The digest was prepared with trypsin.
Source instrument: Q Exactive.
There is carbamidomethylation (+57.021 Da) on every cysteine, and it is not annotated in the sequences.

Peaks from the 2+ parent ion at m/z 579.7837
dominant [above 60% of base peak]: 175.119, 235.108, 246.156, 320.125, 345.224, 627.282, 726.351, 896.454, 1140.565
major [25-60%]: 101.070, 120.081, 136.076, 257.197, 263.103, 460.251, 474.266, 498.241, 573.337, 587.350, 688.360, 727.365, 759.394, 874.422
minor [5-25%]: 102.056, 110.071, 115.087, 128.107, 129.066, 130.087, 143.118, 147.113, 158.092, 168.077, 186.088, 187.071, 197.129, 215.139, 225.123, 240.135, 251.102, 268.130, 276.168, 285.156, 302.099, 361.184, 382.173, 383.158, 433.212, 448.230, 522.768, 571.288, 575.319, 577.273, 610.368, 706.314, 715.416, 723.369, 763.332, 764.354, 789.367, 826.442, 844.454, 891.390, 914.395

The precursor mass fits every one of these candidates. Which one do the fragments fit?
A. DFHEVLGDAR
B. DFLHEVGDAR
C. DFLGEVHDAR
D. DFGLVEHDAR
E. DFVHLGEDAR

D, namely DFGLVEHDAR. Matched fragment ions of the b and y series: 6 for A, 5 for B, 8 for C, 10 for D and 5 for E.

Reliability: strong
Fragment ions:
Imm-E: 102.056
Imm-H: 110.071
Imm-F: 120.081
y1-NH3: 158.092
y1: 175.119
internal-DA: 187.071
a2: 235.108
y2: 246.156
b2: 263.103
b3: 320.125
y3: 361.184
b4: 433.212
y4: 498.241
y5: 627.282
y6: 726.351
y8: 896.454